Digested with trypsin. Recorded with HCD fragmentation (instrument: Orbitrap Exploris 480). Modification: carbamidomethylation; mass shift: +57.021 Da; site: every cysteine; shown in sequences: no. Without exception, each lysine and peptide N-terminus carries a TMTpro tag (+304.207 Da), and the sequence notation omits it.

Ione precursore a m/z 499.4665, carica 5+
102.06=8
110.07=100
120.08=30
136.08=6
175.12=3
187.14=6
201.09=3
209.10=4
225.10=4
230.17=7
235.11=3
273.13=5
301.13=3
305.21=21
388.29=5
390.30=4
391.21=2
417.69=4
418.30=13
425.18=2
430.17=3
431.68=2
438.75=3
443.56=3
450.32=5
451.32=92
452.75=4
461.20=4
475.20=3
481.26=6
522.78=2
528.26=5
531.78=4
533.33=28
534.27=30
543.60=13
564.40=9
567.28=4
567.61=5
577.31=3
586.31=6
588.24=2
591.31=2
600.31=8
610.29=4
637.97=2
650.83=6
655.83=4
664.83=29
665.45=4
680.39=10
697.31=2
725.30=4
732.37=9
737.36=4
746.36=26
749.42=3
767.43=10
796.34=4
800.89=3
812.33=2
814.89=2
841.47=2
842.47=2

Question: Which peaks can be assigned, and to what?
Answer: 102.06 imm E; 110.07 imm H; 120.08 imm F; 136.08 imm Y; 201.09 internal AE; 209.10 internal HA; 225.10 internal SH; 235.11 internal FS; 273.13 internal YH-CO; 301.13 internal YH; 305.21 intact tag; 390.30 a1; 418.30 b1; 425.18 internal GTHE; 430.17 internal HEY; 443.56 b9+++; 451.32 y1; 452.75 b5++; 481.26 b6++; 522.78 b7-H2O++; 531.78 b7++; 533.33 b2; 543.60 b11+++; 564.40 y2; 567.28 b12+++; 567.61 b12+++ iso1; 591.31 b8-H2O++; 600.31 b8++; 610.29 b13+++; 655.83 b9-H2O++; 664.83 b9++; 665.45 y3; 680.39 b3; 737.36 b10-H2O++; 746.36 b10++; 749.42 b4-H2O; 767.43 b4; 814.89 b11++

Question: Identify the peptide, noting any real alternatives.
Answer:
* LN[Deamidated]FSHGTHEYHAETIK (confidence 0.99)